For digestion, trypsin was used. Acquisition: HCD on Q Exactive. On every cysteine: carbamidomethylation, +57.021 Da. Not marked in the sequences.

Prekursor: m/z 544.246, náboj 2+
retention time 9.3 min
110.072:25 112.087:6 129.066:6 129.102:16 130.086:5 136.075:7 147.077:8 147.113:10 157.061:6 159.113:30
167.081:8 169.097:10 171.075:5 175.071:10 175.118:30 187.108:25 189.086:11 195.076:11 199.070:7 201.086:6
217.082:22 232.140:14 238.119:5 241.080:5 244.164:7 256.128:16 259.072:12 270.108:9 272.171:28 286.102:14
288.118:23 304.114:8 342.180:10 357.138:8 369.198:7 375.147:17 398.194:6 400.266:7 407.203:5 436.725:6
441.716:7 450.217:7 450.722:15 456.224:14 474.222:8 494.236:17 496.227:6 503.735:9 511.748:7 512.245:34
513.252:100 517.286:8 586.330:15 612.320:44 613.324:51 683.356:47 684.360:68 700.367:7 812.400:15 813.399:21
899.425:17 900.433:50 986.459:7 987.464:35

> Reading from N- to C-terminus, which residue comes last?
Residue: arginine (R).

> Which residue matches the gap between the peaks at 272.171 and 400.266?
A residue mass of 128.095, that of lysine (K), matches the observed gap of 128.095.

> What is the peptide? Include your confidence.
[-17.0265]-QM[+15.9949]ENGEKPR
Conf.: secure

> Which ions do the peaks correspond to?
parent-CH4SO 2+ at 512.245; y1 at 175.118; y2 at 272.171; y5 at 586.330; b2 at 259.072; b2-CH4SO at 195.076; y6-NH3 2+ at 342.180; y3 at 400.266; y6 at 700.367; Imm-R-NH3 at 112.087

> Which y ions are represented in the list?
y1, y2, y3, y5 and y6.

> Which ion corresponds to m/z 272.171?
The ion at m/z 272.171 is y2, corresponding to the last 2 residues (PR), charge 1+.

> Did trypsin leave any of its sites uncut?
Missed cleavages: none.